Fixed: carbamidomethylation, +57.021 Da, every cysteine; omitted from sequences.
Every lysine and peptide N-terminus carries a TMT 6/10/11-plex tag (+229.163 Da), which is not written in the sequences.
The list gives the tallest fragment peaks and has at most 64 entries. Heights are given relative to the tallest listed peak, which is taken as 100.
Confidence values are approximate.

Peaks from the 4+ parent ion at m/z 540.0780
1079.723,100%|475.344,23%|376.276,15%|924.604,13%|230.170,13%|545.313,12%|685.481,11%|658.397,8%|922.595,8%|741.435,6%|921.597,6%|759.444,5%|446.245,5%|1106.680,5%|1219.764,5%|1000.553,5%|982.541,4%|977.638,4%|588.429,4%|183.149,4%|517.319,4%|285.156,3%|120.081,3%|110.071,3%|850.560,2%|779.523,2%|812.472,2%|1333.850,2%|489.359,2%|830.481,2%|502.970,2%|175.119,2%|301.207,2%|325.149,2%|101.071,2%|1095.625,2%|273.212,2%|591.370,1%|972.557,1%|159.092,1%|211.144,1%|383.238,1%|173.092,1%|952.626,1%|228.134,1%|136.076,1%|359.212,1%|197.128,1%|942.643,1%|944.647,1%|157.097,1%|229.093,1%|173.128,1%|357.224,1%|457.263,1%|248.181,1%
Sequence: ESVLTATSILNNPIVK - 99%
Molecular formula: C91[13C]8H171N21[15N]2O29; Share of listed intensity explained: 37%; Organism: Homo sapiens
Explained peaks:
ion	m/z
whole tag	230.170
b1	359.212
y1	376.276
b2	446.245
y2	475.344
a3	517.319
b3	545.313
y3	588.429
b4	658.397
y4	685.481
b5-H2O	741.435
b5	759.444
b6-H2O	812.472
b6	830.481
b8-H2O	1000.553

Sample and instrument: Sample origin: Homo sapiens. Experimental condition: material: esophageal biopsy; multiplexed: Barrett's esophagus, paired adjacent normal and non-Barrett's control biopsies. The peptides come from proteins digested with trypsin. Which instrument? Q Exactive HF-X. The peak lists were processed by MaxQuant, which moves fragments of known charge to their 1+ m/z.